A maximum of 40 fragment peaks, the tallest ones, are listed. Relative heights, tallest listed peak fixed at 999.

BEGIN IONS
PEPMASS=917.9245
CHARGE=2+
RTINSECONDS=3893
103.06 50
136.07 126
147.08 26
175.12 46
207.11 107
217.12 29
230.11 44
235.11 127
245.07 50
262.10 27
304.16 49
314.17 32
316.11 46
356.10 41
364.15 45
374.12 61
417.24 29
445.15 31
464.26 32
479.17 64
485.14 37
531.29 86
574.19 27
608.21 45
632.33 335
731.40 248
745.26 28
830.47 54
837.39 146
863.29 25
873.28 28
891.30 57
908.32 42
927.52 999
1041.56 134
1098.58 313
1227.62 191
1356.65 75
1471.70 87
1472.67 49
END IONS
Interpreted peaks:
m/z 175.12: y1 +R
m/z 304.16: y2 +E
m/z 417.24: y3 +I
m/z 531.29: y4 +N
m/z 632.33: y5 +T
m/z 731.40: y6 +V
m/z 830.47: y7 +V
m/z 927.52: y8 +P
m/z 464.26: y8^2
m/z 1041.56: y9 +N
m/z 1098.58: y10 +G
m/z 1227.62: y11 +E
m/z 1471.70: y13 +DE
m/z 235.11: b2 +YA
m/z 364.15: b3 +E
m/z 479.17: b4 +D
m/z 608.21: b5 +E
m/z 908.32: b8 +EGN
m/z 891.30: b8-NH3
m/z 207.11: a2
m/z 245.07: internal ED
m/z 316.11: internal AED
m/z 356.10: internal EDE-H2O
m/z 374.12: internal EDE
m/z 445.15: internal AEDE
m/z 136.07: immonium Y
Ranking:
1. YAEDEEGNPVVTNIER (confident)
Molecular formula: C77H119N21O31
Error: -2.0 ppm
Matched intensity: 85%
Bond coverage: 14 of 15
From protein: DUF1292 domain-containing protein (GXM18_08345, A0ABX6J9E7)
Position in protein: 89-104
Observed mass: 1833.834 Da

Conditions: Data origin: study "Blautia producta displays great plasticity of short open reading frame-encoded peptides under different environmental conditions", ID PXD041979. The sample under study is from Blautia producta ATCC 27340 = DSM 2950. Protein digestion was performed with trypsin. Method used for fragmentation: HCD.